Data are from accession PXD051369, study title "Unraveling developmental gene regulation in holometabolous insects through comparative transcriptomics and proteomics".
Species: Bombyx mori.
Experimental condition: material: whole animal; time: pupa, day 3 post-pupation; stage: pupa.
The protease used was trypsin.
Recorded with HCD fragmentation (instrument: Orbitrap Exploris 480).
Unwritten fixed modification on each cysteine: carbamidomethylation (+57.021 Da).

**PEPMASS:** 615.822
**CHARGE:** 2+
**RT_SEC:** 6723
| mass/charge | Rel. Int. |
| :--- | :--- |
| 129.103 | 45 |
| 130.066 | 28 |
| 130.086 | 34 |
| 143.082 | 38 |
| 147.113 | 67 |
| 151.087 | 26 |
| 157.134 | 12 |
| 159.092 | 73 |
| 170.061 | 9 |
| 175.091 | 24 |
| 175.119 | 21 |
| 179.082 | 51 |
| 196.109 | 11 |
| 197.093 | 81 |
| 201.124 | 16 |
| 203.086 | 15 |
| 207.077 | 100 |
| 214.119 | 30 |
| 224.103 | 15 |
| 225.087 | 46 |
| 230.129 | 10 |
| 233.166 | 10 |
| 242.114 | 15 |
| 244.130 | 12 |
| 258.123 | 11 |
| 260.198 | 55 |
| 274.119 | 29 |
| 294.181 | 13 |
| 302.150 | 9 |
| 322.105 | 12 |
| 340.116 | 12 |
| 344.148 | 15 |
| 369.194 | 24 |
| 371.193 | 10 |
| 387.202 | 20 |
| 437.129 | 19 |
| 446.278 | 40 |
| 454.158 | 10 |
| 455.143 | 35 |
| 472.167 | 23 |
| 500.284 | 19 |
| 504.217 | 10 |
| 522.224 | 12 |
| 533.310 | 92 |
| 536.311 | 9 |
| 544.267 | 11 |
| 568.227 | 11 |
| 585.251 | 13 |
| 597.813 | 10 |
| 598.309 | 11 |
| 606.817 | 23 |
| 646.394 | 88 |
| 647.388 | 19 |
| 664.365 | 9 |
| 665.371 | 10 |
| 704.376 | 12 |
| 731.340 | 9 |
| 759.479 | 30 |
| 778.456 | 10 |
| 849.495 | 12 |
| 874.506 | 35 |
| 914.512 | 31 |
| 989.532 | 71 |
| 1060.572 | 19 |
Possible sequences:
1) [+42.0106]-QADDIISWLK [45%]
2) another sequence or form [55%]
Observed mass: 1229.629 Da
Fragment assignments: y4 533.310, y5 646.394, Imm-W 159.092, y8 989.532, y1 147.113, y2 260.198, b2-17 225.087, y1-18 129.103, y3 446.278, a1 143.082, y7 874.506, b4-17 455.143, y1-17 130.086, a2 214.119, y6 759.479, int(SW) 274.119, int(ISW-18) 369.194, b4 472.167, prec-18^2+ 606.817, int(ISW) 387.202, y9 1060.572, int(IS) 201.124, b2-18 224.103, b2 242.114, int(DDI) 344.148, b5 585.251, b3-17 340.116, b5-17 568.227, b4-18 454.158